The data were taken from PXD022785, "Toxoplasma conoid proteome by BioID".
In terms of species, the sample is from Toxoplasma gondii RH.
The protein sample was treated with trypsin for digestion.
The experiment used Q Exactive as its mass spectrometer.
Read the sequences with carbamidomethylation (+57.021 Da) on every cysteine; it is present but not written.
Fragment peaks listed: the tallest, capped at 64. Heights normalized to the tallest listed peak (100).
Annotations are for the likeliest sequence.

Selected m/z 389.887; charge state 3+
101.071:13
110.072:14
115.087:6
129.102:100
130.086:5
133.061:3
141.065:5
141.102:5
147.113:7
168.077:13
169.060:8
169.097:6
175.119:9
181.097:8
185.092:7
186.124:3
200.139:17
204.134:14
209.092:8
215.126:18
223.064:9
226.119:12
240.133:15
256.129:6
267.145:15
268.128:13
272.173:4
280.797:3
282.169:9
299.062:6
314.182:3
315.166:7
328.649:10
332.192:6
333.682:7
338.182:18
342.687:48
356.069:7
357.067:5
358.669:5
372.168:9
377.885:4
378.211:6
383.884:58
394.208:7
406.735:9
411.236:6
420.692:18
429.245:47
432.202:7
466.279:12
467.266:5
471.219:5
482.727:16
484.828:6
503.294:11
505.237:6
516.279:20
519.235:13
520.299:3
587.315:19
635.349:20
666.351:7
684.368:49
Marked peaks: y1 +K = 147.11; y2 +G = 204.13; y3 +Q = 332.19; y4 +P = 429.25; y4++ = 215.13; y5 +S = 516.28; y6 +A = 587.32; y7 +P = 684.37; y7++ = 342.69; y8++ +K = 406.74; y11++ +GVA = 520.30; y1-H2O = 129.10; y1-NH3 = 130.09; y2-H2O = 186.12; y3-H2O = 314.18; y3-NH3 = 315.17; y4-H2O = 411.24; y7-H2O = 666.35; y7-H2O++ = 333.68; b2-H2O = 168.08; b2-NH3 = 169.06; b3-H2O = 267.15; b3-NH3 = 268.13; b4-H2O = 338.18; b5-H2O = 466.28; b5-NH3 = 467.27; b6-H2O++ = 282.17; b7-NH3 = 635.35; a1 = 101.07; p-H2O+++ = 383.88; internal PA-CO = 141.10; internal PA = 169.10; internal SP = 185.09; internal AK = 200.14; internal PQ = 226.12; internal PAS = 256.13
Peptide call: QGVAKPASPQGK
ID confidence: secure
Close rivals: none
Theoretical neutral mass: 1166.6408 Da; Intensity explained: 73%; Backbone bonds with an ion: 9 of 11; Protein match: Major facilitator superfamily domain-containing protein (BN1205_011117, V4Z712)